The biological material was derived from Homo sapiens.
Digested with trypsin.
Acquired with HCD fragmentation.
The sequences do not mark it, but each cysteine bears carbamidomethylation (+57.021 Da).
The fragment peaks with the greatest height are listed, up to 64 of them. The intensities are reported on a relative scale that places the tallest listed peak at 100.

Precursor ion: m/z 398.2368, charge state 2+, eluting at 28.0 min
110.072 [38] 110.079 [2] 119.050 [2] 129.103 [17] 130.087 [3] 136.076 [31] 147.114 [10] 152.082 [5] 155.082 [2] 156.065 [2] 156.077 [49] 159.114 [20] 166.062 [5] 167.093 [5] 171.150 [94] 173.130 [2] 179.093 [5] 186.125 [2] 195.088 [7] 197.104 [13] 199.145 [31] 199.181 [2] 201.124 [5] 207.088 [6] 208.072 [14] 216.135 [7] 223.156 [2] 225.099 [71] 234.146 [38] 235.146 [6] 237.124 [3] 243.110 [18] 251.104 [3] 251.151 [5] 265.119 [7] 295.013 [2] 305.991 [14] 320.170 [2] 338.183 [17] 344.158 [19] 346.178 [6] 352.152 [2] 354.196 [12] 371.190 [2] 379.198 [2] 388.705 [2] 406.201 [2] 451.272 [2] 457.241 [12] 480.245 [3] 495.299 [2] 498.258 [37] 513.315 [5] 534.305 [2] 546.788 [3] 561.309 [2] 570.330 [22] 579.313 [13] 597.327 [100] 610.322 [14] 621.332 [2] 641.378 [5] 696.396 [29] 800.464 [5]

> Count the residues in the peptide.
A total of 7 residues.

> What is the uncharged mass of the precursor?
794.459 Da, calculated as (m/z − 1.00728) × 2.

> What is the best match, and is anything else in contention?
#1 VVVTYSK (confidence 0.99)

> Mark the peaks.
129.103,y1-18
130.087,y1-17
136.076,Y immonium
147.114,y1
171.150,a2
173.130,int VT-28
199.145,b2
201.124,int VT
216.135,y2-18
234.146,y2
237.124,int TY-28
251.104,int YS
265.119,int TY
352.152,int TYS
379.198,y3-18
480.245,y4-18
498.258,y4
579.313,y5-18
597.327,y5
696.396,y6

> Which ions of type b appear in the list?
b2.

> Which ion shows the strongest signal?
The peak at m/z 597.327 belongs to y5, i.e. the last 5 residues (VTYSK), charge 1+.

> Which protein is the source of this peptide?
Cation-independent mannose-6-phosphate receptor (IGF2R, P11717), residues 2072 to 2078.

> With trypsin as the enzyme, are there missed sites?
None were missed.